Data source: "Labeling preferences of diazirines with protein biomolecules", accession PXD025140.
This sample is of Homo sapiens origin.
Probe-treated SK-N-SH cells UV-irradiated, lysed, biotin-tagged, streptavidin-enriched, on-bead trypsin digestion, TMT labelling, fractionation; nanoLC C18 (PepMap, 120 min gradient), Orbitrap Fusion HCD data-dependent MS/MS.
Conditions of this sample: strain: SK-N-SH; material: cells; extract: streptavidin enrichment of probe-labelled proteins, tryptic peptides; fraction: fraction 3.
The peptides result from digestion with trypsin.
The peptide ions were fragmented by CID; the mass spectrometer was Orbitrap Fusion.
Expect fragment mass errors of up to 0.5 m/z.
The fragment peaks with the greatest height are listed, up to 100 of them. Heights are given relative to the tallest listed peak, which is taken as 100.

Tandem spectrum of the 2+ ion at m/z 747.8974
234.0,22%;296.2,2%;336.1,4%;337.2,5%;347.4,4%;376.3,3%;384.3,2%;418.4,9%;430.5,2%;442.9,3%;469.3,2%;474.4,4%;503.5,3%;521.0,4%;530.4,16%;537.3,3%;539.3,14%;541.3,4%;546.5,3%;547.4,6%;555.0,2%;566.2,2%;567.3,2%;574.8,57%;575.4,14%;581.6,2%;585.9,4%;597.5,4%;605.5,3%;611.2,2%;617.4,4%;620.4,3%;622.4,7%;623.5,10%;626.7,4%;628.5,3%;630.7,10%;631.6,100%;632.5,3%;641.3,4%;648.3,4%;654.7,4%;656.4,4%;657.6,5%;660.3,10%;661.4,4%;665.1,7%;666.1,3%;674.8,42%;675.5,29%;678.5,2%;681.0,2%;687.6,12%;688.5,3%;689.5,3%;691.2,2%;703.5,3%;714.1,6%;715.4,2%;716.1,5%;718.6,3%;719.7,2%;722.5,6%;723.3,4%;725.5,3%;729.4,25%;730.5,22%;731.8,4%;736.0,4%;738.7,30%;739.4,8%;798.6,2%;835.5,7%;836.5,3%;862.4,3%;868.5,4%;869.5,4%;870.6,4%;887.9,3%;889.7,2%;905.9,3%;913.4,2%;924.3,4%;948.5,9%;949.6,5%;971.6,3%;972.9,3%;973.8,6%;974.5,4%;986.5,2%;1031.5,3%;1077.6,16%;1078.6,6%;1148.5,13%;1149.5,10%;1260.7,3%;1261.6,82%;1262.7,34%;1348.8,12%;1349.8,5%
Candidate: [TMT6plex]-FESEILEAISQ
Chance of being right: 0.99
Modified residues: a TMT 6/10/11-plex tag on the N-terminus; Calculated monoisotopic mass: 1493.7816 Da; Error: -0.9 ppm; Backbone bonds with an ion: 6 of 10; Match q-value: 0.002; Source protein: ATP-dependent RNA helicase A (DHX9, Q08211); Location: 393-403; Measured neutral mass: 1493.780 Da; Order not shown by the fragments: F1-I5
Peak identities: 1261.6 (b9) | 1262.7 (b9 isotope) | 738.7 (precursor-18^2+) | 234.0 (y2) | 1077.6 (b7) | 575.4 (b3-18) | 1148.5 (b8) | 1348.8 (b10) | 1149.5 (b8 isotope) | 660.3 (y6) | 948.5 (b6) | 418.4 (y4) | 835.5 (b5) | 1078.6 (b7 isotope) | 547.4 (y5) | 1349.8 (b10 isotope) | 949.6 (b6 isotope) | 347.4 (y3) | 661.4 (y6 isotope) | 836.5 (b5 isotope)